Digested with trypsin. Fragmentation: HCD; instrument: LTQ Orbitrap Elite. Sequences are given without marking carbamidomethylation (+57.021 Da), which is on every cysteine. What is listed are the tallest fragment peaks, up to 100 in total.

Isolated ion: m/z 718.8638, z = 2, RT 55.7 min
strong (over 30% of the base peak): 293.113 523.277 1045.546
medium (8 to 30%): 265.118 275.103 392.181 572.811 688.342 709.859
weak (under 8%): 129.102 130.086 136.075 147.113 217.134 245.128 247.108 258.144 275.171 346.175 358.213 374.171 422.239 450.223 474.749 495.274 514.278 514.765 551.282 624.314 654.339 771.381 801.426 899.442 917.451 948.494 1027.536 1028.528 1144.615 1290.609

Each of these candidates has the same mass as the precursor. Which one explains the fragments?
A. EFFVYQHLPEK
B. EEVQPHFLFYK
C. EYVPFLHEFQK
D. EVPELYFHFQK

The answer is C. Compare the matched b and y ions: 3 for A, 3 for B, 16 for C and 5 for D.

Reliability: near certain, 99%
Peak annotations:
y1 147.113
y2 275.171
y3 422.239
y4 551.282
y5 688.342
y6 801.426
y7 948.494
y7++ 474.749
y8 1045.546
y8++ 523.277
y9 1144.615
y9++ 572.811
y10++ 654.339
b2 293.113
b3 392.181
b10 1290.609
y1-H2O 129.102
y1-NH3 130.086
y2-NH3 258.144
y8-H2O 1027.536
y8-NH3 1028.528
y8-NH3++ 514.765
b2-H2O 275.103
b3-H2O 374.171
a2 265.118
p-H2O++ 709.859
int. PF-CO 217.134
int. PF 245.128
int. PFL 358.213
int. PFLH 495.274
int. PFLHE 624.314
int. PFLHEF 771.381
imm Y 136.075